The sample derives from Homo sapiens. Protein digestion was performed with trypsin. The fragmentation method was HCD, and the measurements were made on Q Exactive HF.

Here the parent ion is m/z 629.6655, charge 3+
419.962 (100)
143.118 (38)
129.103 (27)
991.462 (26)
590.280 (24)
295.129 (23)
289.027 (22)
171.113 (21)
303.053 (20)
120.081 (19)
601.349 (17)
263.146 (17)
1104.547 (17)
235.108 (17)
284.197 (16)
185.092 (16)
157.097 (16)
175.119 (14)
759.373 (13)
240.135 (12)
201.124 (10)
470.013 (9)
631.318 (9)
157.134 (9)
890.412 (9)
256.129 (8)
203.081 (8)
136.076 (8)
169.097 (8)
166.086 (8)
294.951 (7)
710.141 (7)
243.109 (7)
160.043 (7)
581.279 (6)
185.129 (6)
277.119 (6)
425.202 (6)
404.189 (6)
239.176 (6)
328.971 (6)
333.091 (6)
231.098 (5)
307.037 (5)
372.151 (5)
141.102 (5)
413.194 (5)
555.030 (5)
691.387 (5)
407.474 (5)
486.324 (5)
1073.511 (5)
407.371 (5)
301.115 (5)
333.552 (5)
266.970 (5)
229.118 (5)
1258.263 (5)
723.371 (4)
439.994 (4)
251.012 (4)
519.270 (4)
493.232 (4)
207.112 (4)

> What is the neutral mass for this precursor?
1885.975 Da. Working: subtract the proton mass 1.00728 from the m/z, then multiply by 3.

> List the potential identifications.
1. GLLAGNEKLTMQNLNDR 99%

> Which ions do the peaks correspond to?
143.118: a2 | 171.113: b2 | 175.119: y1 | 243.109: internal-AGN | 284.197: b3 | 301.115: internal-GNE | 372.151: internal-AGNE | 404.189: y3 | 631.318: y5 | 759.373: y6 | 890.412: y7 | 991.462: y8 | 1104.547: y9